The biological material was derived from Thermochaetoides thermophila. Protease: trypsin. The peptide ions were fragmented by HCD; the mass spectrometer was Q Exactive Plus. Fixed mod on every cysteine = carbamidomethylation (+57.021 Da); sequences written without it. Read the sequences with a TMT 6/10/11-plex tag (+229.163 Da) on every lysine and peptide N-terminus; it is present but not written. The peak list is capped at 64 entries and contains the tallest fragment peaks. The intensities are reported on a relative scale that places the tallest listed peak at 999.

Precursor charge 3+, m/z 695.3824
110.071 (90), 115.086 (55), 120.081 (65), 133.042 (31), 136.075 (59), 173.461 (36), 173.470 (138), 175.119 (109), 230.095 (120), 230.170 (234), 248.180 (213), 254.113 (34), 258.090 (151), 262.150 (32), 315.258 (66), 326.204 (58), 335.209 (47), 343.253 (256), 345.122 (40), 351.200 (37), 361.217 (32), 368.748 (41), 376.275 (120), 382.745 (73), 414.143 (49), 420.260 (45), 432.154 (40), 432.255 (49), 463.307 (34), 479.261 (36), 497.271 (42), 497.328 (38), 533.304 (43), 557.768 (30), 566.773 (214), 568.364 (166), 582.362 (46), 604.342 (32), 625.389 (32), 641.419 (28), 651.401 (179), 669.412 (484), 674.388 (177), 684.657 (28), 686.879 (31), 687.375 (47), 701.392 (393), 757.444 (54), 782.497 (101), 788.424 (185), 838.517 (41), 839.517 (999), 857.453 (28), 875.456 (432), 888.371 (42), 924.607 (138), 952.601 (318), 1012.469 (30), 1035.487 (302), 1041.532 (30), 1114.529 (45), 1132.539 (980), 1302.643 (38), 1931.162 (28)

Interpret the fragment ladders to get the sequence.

The neutral mass calculated from the precursor m/z 695.3824 and charge 3+ is 2083.125 Da.

y ladder (C-terminus first), start = water + proton (19.018):
y1 175.119: +156.101 = R
y2 262.150: +87.031 = S
y3 361.217: +99.067 = V
y4 432.255: +71.038 = A
y5 533.304: +101.049 = T
y6 604.342: +71.038 = A
y7 701.392: +97.050 = P
y8 788.424: +87.032 = S
y9 875.456: +87.032 = S
y10 1035.487: +160.031 = C(+57.02)
y11 1132.539: +97.052 = P
y13 1302.643: +170.104 = a gap that may be A + V, or G + L/I (this step gives no order)
Difference between MH+ and the last y ion: 781.49 = an unassigned stretch

b ladder from the N-terminus, baseline proton = 1.007:
b1 343.253: +342.246 = L/I with the terminal +229.16
b3 497.328: +154.075 = a gap that may be G + P (this step gives no order)
b4 568.364: +71.036 = A
b5 669.412: +101.048 = T
b6 782.497: +113.085 = L/I
b7 839.517: +57.020 = G
b8 952.601: +113.084 = L/I

That gives L[154.075]ATLGLPCSSPATAVSR; these steps do not settle the rest. L is written for L/I.

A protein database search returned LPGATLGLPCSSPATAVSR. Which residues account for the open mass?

PG accounts for the 154.075 gap (calc. 154.074).
Its calculated mass is 2083.130 Da, and the precursor gives 2083.125.

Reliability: very high
Annotated peaks: 133.042 Imm-C(cam), 175.119 y1, 230.095 int. PC-CO, 230.170 whole tag, 258.090 int. PC, 262.150 y2, 315.258 a1, 343.253 b1, 345.122 int. PCS, 351.200 y7²⁺, 361.217 y3, 432.154 int. PCSS, 432.255 y4, 497.271 int. PGATLG, 497.328 b3, 533.304 y5, 557.768 y11-H2O²⁺, 566.773 y11²⁺, 568.364 b4, 604.342 y6, 641.419 a5, 651.401 b5-H2O, 669.412 b5, 701.392 y7, 782.497 b6, 788.424 y8, 839.517 b7, 857.453 y9-H2O, 875.456 y9, 924.607 a8, 952.601 b8, 1035.487 y10, 1114.529 y11-H2O, 1132.539 y11, 1302.643 y13